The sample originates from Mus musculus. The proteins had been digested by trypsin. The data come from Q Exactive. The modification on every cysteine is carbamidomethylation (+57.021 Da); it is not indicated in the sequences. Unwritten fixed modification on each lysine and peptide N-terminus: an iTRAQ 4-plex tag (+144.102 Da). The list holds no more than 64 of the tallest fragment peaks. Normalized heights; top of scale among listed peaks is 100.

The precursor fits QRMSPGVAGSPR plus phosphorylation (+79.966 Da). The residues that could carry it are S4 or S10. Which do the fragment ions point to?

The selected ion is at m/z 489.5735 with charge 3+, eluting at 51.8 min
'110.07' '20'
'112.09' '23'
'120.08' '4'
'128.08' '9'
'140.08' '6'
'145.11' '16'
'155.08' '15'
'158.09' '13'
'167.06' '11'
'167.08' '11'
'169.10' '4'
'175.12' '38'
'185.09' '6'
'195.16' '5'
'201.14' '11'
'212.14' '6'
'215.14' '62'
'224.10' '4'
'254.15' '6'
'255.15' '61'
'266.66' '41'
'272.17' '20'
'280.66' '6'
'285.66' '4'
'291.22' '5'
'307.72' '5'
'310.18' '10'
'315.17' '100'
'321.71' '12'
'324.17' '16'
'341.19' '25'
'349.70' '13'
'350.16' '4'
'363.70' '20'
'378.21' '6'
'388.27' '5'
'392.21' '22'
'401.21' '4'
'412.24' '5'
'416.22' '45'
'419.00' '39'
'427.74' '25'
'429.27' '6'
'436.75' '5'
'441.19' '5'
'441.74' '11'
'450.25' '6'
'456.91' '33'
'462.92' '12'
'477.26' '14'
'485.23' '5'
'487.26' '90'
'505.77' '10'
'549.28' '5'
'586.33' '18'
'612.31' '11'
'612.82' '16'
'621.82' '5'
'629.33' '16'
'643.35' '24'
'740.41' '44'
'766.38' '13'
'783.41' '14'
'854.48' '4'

Modified at S4: QRMS(ph)PGVAGSPR. Localization to S4 is in line with y4 at 416.22, y5 at 487.26 and y8 at 740.41; localization to S10 is not.

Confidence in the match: 99%
Identified fragments: 175.12 y1 +R, 272.17 y2 +P, 416.22 y4 +GS, 487.26 y5 +A, 586.33 y6 +V, 643.35 y7 +G, 740.41 y8 +P, 429.27 b2 +QR, 215.14 b2(2+), 280.66 b3(2+) +M, 441.19 b6(2+) +S(ph)PG, 158.09 y1-NH3, 255.15 y2-NH3, 412.24 b2-NH3, 629.33 b4-H3PO4, 315.17 b4-H3PO4(2+), 363.70 b5-H3PO4(2+), 783.41 b6-H3PO4, 392.21 b6-H3PO4(2+), 441.74 b7-H3PO4(2+), 477.26 b8-H3PO4(2+), 505.77 b9-H3PO4(2+), 549.28 b10-H3PO4(2+), 456.91 parent-H3PO4(3+), 155.08 internal PG, 167.08 internal SP-H2O, 185.09 internal SP, 254.15 internal PGV, 112.09 imm(R-NH3), 145.11 whole tag